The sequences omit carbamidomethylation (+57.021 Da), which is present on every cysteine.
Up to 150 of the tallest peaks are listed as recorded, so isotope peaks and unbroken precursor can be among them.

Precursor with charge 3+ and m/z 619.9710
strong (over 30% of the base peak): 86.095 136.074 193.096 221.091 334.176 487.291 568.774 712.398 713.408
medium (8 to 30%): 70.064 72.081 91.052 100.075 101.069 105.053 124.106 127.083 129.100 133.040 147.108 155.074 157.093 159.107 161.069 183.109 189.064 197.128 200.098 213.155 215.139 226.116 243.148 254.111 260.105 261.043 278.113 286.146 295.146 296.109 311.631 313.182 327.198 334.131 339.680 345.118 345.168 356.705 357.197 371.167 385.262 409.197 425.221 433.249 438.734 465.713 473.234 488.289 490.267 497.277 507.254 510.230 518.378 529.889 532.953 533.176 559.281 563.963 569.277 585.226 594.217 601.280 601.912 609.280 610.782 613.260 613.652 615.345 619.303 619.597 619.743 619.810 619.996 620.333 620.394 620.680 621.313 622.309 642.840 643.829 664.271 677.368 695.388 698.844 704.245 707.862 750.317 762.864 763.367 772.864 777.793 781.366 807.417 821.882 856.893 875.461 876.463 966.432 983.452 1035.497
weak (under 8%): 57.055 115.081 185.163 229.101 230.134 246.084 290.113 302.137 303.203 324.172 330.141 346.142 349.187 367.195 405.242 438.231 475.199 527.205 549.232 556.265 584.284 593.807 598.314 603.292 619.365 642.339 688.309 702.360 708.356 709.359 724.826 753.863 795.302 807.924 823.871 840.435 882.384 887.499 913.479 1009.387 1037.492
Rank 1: GYIVGMTTCYPQPGSVK 99%
Elemental formula: C82H128N20O25S2 | Monoisotopic mass: 1856.8801 Da | Explained intensity: 37% | Observed mass: 1856.891 Da | Order not shown by the fragments: G1-Y2, M6-T7, P13-K17
Ions assigned: 70.06 imm(P); 72.08 imm(V); 86.10 imm(L/I); 115.08 y2-NH3^2+; 136.07 imm(Y); 193.10 a2; 221.09 b2; 334.18 b3; 356.71 y7^2+; 433.25 b4; 438.23 y8^2+; 487.29 y5; 490.27 b5; 568.77 y10^2+; 569.28 y10^2+ M+1; 598.31 y6-NH3; 603.29 b6-H2O; 610.78 y11-NH3^2+; 615.35 y6; 712.40 y7; 713.41 y7 M+1; 753.86 y14-H2O^2+; 762.86 y14^2+; 875.46 y8; 876.46 y8 M+1; 1035.50 y9

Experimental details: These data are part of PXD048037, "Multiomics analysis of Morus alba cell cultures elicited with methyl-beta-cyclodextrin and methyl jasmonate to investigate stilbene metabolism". Sample from Morus alba. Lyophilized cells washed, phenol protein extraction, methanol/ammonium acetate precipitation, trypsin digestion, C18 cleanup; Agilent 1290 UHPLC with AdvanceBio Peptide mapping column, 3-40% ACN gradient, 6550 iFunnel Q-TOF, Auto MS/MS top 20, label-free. The protease here was trypsin. The instrument was 6550 iFunnel Q-TOF LC/MS, and the fragmentation method was CID.